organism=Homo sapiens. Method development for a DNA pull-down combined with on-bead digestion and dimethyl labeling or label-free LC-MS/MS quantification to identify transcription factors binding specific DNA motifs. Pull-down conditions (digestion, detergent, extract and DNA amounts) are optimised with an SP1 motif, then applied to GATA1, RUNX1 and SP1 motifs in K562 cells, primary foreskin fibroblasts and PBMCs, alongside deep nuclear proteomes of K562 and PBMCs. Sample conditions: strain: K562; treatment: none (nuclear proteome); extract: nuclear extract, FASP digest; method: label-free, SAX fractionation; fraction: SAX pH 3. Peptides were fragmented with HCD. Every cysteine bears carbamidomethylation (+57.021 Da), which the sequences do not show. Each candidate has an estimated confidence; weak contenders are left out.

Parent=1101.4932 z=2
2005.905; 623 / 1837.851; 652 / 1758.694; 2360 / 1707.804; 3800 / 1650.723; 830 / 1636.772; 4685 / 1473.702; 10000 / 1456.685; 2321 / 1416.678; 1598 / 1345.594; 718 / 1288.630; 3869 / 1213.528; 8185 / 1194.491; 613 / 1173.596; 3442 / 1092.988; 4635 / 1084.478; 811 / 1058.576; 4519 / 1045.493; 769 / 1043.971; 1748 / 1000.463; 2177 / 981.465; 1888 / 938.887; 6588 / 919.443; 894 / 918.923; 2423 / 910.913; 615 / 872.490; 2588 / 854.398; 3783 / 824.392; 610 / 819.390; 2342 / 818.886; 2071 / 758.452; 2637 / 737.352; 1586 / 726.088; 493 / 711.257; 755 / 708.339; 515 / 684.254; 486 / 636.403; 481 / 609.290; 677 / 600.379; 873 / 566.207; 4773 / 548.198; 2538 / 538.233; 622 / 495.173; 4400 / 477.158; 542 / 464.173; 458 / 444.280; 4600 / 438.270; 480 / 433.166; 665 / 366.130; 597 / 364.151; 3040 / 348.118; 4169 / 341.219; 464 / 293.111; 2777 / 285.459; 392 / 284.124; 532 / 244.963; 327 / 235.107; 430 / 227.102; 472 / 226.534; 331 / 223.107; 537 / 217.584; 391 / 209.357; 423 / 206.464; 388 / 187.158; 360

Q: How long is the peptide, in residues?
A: The peptide has 19 residues.

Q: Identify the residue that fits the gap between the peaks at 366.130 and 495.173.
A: The gap comes to 129.043. The residue that fits is glutamate (E), residue mass 129.043.

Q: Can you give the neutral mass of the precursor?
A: The calculation (m/z − 1.00728) × 2 returns 2200.972 Da.

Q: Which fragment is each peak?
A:
  1473.702 y13+
  566.207 b5+
  1636.772 y14+
  1092.988 parent-NH3++
  444.280 y4+
  1058.576 y9+
  495.173 b4+
  348.118 b3-H2O+
  1288.630 y11+
  1707.804 y15+
  854.398 y15++
  1173.596 y10+
  364.151 int YEA
  293.111 int YE
  758.452 y7+
  872.490 y8+
  548.198 b5-H2O+
  918.923 y16++
  1758.694 b15+
  819.390 y14++ isotope
  1456.685 y13-NH3+
  1000.463 y17++
  818.886 y14++
  1043.971 y18++
  1416.678 y12+
  737.352 y13++
  600.379 y5+
  711.257 b6-H2O+
  366.130 b3+
  477.158 b4-H2O+
  464.173 int YGQD
  235.107 int AY

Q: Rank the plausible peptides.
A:
  DSYEAYGQDDWNGTRPSLK 99%

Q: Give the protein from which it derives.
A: KH domain-containing, RNA-binding, signal transduction-associated protein 1 (KHDRBS1, Q07666), residues 406 to 424.

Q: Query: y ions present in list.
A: y4, y5, y7, y8, y9, y10, y11, y12, y13, y14, y15, y16, y17 and y18.

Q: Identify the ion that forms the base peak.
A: You are looking at y13+ at m/z 1473.702, which corresponds to the last 13 residues (GQDDWNGTRPSLK), charge 1+.